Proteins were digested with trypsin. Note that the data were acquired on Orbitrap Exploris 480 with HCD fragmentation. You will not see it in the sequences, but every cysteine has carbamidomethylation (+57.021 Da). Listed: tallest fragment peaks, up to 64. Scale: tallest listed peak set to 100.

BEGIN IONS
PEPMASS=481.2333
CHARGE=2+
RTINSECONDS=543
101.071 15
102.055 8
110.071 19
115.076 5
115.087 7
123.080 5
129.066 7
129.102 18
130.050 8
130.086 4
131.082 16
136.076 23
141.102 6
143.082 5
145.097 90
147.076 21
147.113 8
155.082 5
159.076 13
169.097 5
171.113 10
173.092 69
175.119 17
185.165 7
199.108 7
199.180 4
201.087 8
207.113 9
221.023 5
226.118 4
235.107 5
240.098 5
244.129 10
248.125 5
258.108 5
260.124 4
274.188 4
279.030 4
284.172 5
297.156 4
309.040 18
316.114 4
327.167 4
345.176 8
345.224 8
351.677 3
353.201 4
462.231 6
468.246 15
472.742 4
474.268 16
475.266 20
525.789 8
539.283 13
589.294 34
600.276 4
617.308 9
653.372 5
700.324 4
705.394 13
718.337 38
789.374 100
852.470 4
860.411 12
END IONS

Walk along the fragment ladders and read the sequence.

The precursor has m/z 481.2333 and charge 2+, which gives a neutral mass of 960.452 Da.

From the C-terminus, the y series, with water plus one proton (19.018) as its origin:
y1 175.119: +156.101 = R
y2 274.188: +99.069 = V
y3 345.224: +71.036 = A
y4 474.268: +129.044 = E
y5 589.294: +115.026 = D
y6 718.337: +129.043 = E
y7 789.374: +71.037 = A
y8 860.411: +71.037 = A
MH+ - last y ion: 101.05 = T

From the N-terminus, the b series, with one proton (1.007) as its origin:
b2 173.092: +172.085 = a gap (could be A + T, in either order)
b3 244.129: +71.037 = A

The peptide TAAEDEAVR is the match, with a theoretical mass of 960.451 Da.

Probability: 99%
Interpreted peaks: [(175.119, "y1+"), (274.188, "y2+"), (345.224, "y3+"), (474.268, "y4+"), (589.294, "y5+"), (718.337, "y6+"), (789.374, "y7+"), (860.411, "y8+"), (173.092, "b2+"), (244.129, "b3+"), (700.324, "y6-H2O+"), (155.082, "b2-H2O+"), (226.118, "b3-H2O+"), (145.097, "a2+"), (115.087, "AA-CO internal"), (143.082, "AA internal"), (171.113, "AV internal"), (201.087, "AE internal"), (316.114, "AED internal"), (102.055, "immonium E")]